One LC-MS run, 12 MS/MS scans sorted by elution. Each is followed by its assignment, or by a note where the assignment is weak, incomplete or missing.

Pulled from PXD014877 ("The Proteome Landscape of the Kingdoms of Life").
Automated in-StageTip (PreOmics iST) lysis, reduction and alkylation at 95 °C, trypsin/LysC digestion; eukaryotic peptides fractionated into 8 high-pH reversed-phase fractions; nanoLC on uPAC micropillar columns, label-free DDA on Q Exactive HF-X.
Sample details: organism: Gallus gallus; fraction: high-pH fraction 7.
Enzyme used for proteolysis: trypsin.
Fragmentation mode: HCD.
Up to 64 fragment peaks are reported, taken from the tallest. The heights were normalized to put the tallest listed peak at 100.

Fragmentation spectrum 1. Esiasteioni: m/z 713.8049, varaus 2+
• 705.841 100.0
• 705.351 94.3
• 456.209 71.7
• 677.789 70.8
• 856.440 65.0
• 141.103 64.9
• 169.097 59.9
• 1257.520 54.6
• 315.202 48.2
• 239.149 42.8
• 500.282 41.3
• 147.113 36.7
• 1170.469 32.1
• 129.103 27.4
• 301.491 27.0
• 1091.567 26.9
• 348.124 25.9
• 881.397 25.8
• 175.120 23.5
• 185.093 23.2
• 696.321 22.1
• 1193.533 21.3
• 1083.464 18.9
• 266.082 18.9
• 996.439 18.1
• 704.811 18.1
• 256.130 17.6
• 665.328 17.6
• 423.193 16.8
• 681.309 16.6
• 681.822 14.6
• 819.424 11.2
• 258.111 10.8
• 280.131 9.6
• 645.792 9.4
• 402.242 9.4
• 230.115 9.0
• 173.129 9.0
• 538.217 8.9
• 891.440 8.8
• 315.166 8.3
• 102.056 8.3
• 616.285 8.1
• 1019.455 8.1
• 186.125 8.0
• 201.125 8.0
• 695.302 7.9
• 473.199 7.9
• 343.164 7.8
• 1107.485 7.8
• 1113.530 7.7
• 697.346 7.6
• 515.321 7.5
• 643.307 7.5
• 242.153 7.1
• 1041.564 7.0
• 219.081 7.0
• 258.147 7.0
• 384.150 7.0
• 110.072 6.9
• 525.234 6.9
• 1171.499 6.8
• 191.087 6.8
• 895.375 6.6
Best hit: APSSSDSELEM[Oxidation]EK at M+1 (confidence 99%)
PTMs: oxidation on M11 | Formula: C56H92N14O27S | Share of listed intensity explained: 37% | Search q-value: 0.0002 | Neutral mass: 1425.595 Da (M+1 peak)
Fragment matches:
102.056	imm(E)
129.103	y1-H2O+
141.103	a2+
147.113	y1+
169.097	b2+
256.130	b3+
258.147	y2-H2O+
315.166	a4+
343.164	b4+
423.193	y3+
645.792	y12-CH4SO++
665.328	y5+
677.789	y12++
681.309	parent-CH4SO++
881.397	y7+
996.439	y8+
1019.455	y9-CH4SO+
1083.464	y9+
1170.469	y10+
1257.520	y11+

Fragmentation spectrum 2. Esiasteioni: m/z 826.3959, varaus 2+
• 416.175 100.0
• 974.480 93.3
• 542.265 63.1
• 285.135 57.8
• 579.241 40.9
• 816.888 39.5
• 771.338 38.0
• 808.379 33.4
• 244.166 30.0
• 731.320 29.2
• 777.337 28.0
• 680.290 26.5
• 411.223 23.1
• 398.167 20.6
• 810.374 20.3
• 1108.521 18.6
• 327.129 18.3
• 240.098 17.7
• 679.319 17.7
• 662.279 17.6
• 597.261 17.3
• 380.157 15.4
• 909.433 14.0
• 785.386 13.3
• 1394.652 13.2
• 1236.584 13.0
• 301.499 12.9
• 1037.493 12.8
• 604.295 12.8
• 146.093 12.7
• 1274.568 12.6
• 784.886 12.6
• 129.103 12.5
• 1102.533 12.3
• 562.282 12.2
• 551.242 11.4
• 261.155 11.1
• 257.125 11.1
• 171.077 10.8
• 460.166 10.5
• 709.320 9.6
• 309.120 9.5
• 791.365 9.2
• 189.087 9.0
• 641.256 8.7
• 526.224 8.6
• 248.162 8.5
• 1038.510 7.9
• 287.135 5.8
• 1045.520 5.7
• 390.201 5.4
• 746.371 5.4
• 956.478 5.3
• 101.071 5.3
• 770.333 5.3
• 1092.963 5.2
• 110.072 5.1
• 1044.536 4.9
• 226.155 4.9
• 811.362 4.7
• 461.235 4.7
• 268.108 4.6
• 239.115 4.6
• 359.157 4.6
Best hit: QQSAQAQVTM[Oxidation]TAENK at M+1 (confidence 99%)
PTMs: oxidation on M10 | Formula: C65H111N21O27S | Share of listed intensity explained: 36% | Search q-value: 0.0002 | Neutral mass: 1650.777 Da (M+1 peak)
Fragment matches:
101.071	a1+
129.103	y1-H2O+
239.115	b2-H2O+
240.098	b2-NH3+
257.125	b2+
261.155	y2+
287.135	internal QSA
327.129	b3-NH3+
390.201	y3+
398.167	b4-NH3+
416.175	internal TAEN
461.235	y4+
526.224	b5-NH3+
562.282	y5+
597.261	b6-NH3+
709.320	y6+
746.371	y7-CH4SO+
810.374	y7+
816.888	parent-H2O++
909.433	y8+
1037.493	y9+
1044.536	y10-CH4SO+
1108.521	y10+
1236.584	y11+
1394.652	y13+

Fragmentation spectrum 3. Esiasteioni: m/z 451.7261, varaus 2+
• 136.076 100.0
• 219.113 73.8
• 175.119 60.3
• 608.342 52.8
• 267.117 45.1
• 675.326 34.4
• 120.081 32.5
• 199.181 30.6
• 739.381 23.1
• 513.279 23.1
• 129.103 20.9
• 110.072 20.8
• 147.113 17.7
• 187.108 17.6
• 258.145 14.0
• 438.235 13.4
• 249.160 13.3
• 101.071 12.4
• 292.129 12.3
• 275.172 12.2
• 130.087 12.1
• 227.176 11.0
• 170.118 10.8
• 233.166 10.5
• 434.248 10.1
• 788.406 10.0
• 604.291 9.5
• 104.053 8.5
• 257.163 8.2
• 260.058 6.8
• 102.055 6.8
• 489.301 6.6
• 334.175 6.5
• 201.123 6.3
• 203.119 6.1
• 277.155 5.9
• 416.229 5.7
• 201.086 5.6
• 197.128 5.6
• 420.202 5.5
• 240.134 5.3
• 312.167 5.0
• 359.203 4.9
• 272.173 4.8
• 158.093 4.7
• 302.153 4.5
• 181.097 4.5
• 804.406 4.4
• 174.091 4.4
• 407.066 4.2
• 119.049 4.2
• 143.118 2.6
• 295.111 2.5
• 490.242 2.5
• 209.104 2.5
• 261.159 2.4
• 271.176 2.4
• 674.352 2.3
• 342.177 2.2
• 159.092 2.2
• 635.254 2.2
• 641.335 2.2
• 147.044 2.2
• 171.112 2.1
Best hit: YMGLYQK (confidence 90%); YMAVYQK (confidence 5%)
The fragments do not clearly separate these candidates.
PTMs: none | Formula: C42H63N9O11S | Precursor error: +1.0 ppm | Share of listed intensity explained: 41% | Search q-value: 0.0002 | Neutral mass: 901.438 Da
Fragment matches, assuming the first:
101.071	imm(Q)
104.053	imm(M)
129.103	y1-H2O+
130.087	y1-NH3+
136.076	imm(Y)
147.113	y1+
257.163	y2-H2O+
258.145	y2-NH3+
267.117	a2+
275.172	y2+
295.111	b2+
302.153	internal MGL
334.175	internal GLY
438.235	y3+
608.342	y5+
739.381	y6+

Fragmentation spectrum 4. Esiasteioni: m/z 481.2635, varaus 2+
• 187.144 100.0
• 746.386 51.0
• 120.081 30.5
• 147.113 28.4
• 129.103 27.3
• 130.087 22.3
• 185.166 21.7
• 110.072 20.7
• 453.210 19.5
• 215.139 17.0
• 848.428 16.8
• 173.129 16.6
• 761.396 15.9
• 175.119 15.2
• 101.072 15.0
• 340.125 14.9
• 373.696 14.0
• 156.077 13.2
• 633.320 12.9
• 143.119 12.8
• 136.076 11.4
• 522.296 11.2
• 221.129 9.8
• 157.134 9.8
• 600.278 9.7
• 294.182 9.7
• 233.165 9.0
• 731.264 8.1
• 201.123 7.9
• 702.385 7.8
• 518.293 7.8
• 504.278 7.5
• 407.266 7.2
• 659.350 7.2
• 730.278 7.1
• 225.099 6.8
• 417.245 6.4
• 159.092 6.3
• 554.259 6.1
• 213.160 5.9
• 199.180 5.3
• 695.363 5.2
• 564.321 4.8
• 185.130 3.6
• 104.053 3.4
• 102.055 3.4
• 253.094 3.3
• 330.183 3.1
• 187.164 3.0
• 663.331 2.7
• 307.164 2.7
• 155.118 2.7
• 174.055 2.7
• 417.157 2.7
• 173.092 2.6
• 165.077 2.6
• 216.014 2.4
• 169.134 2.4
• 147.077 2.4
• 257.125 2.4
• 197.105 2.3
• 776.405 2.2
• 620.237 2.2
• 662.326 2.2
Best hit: TLSHDLFK at M+1 (confidence 99%)
PTMs: none | Formula: C44H69N11O13 | Share of listed intensity explained: 60% | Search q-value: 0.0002 | Neutral mass: 960.512 Da (M+1 peak)
Fragment matches:
110.072	imm(H)
120.081	imm(F)
129.103	y1-H2O+
130.087	y1-NH3+
147.113	y1+
173.129	internal LS-CO
187.144	a2+
197.105	internal SH-CO
201.123	internal LS
215.139	b2+
225.099	internal SH
253.094	internal HD
294.182	y2+
330.183	y5++
340.125	internal SHD
373.696	y6++
407.266	y3+
453.210	internal LSHD
504.278	y4-H2O+
522.296	y4+
554.259	b5+
659.350	y5+
746.386	y6+

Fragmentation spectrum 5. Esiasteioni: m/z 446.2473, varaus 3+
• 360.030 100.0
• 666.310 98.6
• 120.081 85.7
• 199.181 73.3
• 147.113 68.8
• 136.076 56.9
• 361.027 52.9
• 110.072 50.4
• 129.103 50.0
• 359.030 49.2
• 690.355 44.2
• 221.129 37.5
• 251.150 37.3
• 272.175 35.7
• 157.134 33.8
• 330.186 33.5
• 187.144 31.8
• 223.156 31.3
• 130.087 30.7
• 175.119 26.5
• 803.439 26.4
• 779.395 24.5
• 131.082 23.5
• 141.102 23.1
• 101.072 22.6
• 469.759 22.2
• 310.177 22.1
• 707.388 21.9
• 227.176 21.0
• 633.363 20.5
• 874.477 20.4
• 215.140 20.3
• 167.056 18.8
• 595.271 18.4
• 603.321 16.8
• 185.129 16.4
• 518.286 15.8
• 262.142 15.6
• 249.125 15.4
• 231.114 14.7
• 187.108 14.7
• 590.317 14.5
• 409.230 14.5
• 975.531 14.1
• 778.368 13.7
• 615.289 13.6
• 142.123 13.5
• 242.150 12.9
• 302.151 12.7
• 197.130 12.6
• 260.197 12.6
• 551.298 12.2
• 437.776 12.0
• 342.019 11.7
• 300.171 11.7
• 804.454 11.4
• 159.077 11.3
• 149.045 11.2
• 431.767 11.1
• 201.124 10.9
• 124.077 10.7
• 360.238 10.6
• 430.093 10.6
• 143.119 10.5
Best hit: ITFTALSNEK[Carbamidomethyl]R (confidence 75%)
Neutral mass: 1335.720 Da
Fragment matches:
120.081	imm(F)
175.119	y1+
187.144	a2+
197.130	b2-H2O+
215.140	b2+
360.238	y2+
603.321	y4+
690.355	y5+
803.439	y6+
874.477	y7+
975.531	y8+

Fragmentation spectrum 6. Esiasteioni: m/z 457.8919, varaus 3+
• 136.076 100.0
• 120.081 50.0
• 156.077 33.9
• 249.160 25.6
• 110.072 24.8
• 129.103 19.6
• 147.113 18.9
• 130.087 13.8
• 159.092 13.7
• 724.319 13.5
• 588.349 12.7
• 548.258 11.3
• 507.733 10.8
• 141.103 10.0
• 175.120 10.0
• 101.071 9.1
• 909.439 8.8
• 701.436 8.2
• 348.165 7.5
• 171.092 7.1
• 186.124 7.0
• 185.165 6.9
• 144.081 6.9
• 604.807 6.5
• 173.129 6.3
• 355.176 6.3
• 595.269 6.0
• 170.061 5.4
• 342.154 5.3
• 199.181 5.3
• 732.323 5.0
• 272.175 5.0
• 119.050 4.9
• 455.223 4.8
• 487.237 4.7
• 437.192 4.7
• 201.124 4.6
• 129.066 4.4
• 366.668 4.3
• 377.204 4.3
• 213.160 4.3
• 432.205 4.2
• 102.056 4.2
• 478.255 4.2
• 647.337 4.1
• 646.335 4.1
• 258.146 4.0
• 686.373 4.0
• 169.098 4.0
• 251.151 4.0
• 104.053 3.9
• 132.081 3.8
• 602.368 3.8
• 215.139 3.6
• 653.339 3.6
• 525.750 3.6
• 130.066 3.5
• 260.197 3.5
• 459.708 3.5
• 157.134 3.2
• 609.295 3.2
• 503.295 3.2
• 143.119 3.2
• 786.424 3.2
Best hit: YLWK[Carbamidomethyl]DMTTEK (confidence 75%)
Neutral mass: 1370.654 Da
Fragment matches:
102.056	imm(E)
104.053	imm(M)
129.103	y1-H2O+
130.066	y2-NH3++
130.087	y1-NH3+
136.076	imm(Y)
147.113	y1+
159.092	imm(W)
249.160	a2+
258.146	y2-H2O+
377.204	y3+
455.223	y7++
478.255	y4+
548.258	y8++
604.807	y9++
609.295	y5+
724.319	y6+
909.439	y7+

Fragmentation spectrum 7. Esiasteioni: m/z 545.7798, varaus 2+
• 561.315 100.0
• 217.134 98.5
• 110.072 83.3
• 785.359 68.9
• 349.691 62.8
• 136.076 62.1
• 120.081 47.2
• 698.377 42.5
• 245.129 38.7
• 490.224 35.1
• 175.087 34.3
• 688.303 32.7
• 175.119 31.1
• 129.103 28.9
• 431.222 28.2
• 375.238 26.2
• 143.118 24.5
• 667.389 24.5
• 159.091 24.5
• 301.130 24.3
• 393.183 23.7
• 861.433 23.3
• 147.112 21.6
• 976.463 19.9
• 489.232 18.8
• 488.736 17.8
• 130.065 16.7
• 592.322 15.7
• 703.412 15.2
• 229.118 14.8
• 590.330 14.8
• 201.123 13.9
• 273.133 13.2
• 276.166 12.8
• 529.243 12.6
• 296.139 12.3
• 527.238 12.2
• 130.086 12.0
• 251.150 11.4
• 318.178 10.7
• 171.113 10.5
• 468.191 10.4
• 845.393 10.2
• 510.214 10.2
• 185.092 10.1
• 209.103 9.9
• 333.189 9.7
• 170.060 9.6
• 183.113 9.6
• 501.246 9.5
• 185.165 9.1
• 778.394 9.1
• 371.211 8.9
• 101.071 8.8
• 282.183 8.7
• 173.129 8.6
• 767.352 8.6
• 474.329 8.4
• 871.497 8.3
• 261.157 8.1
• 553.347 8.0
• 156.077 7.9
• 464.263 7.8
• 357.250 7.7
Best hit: LDYHWVTR at M+1 (confidence 99%)
PTMs: none | Formula: C51H72N14O13 | Share of listed intensity explained: 40% | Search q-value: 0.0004 | Neutral mass: 1089.545 Da (M+1 peak)
Fragment matches:
110.072	imm(H)
136.076	imm(Y)
159.091	imm(W)
175.119	y1+
201.123	a2+
229.118	b2+
276.166	y2+
349.691	y5++
375.238	y3+
431.222	y6++
488.736	y7++
501.246	a4+
529.243	b4+
561.315	y4+
698.377	y5+
861.433	y6+
976.463	y7+

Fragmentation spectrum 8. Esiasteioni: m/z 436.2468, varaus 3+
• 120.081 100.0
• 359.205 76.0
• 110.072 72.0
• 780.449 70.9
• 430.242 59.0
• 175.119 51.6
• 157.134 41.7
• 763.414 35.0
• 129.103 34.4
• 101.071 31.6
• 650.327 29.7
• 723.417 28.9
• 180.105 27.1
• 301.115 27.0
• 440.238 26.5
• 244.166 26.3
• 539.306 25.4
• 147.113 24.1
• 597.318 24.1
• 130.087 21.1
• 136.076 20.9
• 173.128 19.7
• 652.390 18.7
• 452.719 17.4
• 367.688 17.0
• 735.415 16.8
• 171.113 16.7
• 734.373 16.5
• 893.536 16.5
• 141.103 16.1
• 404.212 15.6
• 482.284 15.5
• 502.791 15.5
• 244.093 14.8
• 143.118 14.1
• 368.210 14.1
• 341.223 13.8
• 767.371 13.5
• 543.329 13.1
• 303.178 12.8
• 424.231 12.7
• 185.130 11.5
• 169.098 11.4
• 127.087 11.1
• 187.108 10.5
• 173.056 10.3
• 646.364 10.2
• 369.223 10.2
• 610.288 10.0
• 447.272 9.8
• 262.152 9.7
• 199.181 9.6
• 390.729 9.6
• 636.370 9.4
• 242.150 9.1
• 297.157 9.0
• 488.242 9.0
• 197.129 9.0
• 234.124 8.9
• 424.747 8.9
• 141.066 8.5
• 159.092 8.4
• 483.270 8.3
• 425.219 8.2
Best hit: IGN[Deamidated]QLGALVHQR (confidence 75%); IGNQ[Deamidated]LGALVHQR (confidence 25%)
The site of the modification is ambiguous.
Neutral mass: 1305.719 Da
Fragment matches, assuming the first:
101.071	imm(Q)
110.072	imm(H)
143.118	a2+
171.113	b2+
175.119	y1+
242.150	internal LGA
301.115	internal GN[Deamidated]Q
303.178	y2+
390.729	y7++
430.242	parent-H2O+++
440.238	y3+
447.272	y8++
502.791	y9-NH3++
539.306	y4+
597.318	y11++
652.390	y5+
763.414	y7-NH3+
780.449	y7+
893.536	y8+

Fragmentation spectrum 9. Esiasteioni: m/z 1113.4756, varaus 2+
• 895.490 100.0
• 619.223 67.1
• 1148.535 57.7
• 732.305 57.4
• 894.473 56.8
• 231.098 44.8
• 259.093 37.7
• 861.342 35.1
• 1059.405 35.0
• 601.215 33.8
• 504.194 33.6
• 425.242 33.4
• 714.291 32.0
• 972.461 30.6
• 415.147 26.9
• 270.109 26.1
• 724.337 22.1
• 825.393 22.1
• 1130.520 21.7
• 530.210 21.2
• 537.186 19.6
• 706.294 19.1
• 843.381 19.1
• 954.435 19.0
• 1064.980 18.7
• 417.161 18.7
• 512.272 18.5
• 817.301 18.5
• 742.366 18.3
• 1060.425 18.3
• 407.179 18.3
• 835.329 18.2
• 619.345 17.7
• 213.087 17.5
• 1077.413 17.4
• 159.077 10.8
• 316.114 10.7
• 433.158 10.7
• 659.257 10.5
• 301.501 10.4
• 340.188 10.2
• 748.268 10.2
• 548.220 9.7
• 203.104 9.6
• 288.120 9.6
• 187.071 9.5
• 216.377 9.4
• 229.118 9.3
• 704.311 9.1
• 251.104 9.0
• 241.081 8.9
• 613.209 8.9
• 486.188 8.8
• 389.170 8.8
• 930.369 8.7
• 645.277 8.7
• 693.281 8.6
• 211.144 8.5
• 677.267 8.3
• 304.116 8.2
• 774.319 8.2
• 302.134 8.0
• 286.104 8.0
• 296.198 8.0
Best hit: SDTEADIESEPVVESTETEGT at M+1 (confidence 90%)
PTMs: none | Formula: C89H141N21O45 | Share of listed intensity explained: 56% | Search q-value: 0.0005 | Neutral mass: 2224.937 Da (M+1 peak)
Fragment matches:
159.077	y2-H2O+
187.071	internal AD
203.104	internal TE-CO
213.087	internal TE-H2O
229.118	internal DI
231.098	internal TE
286.104	b3-H2O+
288.120	y3-H2O+
296.198	internal PVV
302.134	internal TEA
304.116	b3+
316.114	internal EAD
389.170	y4-H2O+
407.179	y4+
415.147	b4-H2O+
417.161	internal DTEA
425.242	internal EPVV
433.158	b4+
486.188	b5-H2O+
504.194	b5+
512.272	internal PVVES
601.215	b6-H2O+
619.223	b6+
704.311	a7+
706.294	y7-H2O+
714.291	b7-H2O+
732.305	b7+
835.329	y8-H2O+
861.342	b8+
930.369	b9-H2O+
1059.405	b10-H2O+
1077.413	b10+
1130.520	y11-H2O+
1148.535	y11+

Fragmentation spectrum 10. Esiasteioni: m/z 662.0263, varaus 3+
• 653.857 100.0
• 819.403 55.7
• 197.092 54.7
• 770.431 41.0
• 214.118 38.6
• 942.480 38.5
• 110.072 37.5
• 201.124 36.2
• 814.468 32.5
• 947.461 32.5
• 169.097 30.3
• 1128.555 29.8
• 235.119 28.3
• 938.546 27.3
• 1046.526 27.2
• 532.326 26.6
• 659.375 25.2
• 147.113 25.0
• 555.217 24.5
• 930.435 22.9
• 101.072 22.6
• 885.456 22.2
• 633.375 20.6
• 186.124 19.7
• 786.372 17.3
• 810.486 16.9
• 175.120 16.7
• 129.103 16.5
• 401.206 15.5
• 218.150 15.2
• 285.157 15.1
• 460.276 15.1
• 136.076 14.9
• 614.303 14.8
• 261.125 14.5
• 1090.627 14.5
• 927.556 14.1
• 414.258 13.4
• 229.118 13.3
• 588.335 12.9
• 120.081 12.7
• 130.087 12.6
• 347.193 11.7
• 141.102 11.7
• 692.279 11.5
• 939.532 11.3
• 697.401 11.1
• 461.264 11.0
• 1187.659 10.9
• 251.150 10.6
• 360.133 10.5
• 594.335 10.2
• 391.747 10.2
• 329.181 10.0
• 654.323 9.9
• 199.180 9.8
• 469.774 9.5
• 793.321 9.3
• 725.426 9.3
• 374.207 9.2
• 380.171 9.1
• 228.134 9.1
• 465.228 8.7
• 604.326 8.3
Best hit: VNALK[Carbamidomethyl]NLQVQC[Carbamidomethyl]AQIEAK (confidence 70%)
Neutral mass: 1983.057 Da
Fragment matches:
101.072	imm(Q)
129.103	y1-H2O+
130.087	y1-NH3+
147.113	y1+
186.124	a2+
197.092	b2-NH3+
201.124	y2-NH3+
214.118	b2+
218.150	y2+
228.134	internal NL
285.157	b3+
329.181	y3-H2O+
347.193	y3+
360.133	internal QC[Carbamidomethyl]A
460.276	y4+
461.264	b8-NH3++
465.228	y8-H2O++
469.774	b8++
588.335	y5+
659.375	y6+
697.401	b6+
810.486	b7+
819.403	y7+
930.435	y8-NH3+
938.546	b8+
947.461	y8+
1046.526	y9+

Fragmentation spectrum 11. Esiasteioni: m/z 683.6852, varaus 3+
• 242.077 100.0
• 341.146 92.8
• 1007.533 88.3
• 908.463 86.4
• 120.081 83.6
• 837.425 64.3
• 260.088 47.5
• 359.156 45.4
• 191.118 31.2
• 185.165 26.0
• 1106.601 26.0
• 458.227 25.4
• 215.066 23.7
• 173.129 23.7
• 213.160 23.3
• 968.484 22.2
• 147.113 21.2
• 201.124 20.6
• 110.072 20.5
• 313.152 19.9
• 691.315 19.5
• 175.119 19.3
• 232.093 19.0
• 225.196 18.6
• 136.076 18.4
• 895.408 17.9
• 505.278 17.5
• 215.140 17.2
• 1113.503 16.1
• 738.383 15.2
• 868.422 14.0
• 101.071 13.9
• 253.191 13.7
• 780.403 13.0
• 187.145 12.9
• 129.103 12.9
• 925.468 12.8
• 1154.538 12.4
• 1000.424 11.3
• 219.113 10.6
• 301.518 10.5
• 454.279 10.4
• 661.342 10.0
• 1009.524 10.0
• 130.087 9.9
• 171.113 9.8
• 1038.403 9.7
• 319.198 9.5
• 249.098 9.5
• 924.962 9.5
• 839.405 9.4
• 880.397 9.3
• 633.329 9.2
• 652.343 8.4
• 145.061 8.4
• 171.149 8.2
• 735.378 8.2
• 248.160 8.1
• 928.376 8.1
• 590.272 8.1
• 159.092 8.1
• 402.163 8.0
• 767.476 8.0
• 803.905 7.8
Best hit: ISIEMHGTLEDQLQH[Carbamidomethyl]LK (confidence 35%)
Neutral mass: 2048.034 Da
Fragment matches:
101.071	imm(Q)
110.072	imm(H)
129.103	y1-H2O+
130.087	y1-NH3+
147.113	y1+
173.129	a2+
201.124	b2+
454.279	y3+
661.342	y11-NH3++
738.383	y12++
803.905	y13++
868.422	y14++
924.962	y15++
925.468	y15++ isotope
968.484	y16++

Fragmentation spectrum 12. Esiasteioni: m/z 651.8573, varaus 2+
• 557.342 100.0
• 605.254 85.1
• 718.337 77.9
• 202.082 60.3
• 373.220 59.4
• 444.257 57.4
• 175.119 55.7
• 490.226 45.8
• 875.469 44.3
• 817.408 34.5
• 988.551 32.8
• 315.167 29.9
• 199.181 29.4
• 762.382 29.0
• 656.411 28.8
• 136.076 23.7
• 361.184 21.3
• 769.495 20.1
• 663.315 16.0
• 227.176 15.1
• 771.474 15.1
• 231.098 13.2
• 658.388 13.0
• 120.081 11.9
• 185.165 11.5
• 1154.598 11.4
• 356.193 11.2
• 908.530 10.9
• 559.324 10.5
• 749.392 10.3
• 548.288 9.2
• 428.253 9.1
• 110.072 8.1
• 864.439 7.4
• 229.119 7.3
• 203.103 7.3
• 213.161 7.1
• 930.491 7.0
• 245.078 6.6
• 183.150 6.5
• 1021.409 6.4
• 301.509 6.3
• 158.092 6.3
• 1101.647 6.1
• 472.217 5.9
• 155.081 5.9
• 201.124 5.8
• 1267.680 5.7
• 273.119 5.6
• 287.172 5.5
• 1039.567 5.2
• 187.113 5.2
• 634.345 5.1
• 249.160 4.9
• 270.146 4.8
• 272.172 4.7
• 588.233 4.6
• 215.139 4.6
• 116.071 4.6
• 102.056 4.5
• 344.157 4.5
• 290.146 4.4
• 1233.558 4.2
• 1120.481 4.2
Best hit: SNILLVDEIMR (confidence 99%)
PTMs: none | Formula: C56H99N15O18S | Precursor error: -1.0 ppm | Share of listed intensity explained: 26% | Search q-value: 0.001 | Neutral mass: 1301.700 Da
Fragment matches:
102.056	imm(E)
158.092	y1-NH3+
175.119	y1+
202.082	b2+
287.172	a3+
315.167	b3+
428.253	b4+
548.288	y4+
663.315	y5+
762.382	y6+
875.469	y7+
988.551	y8+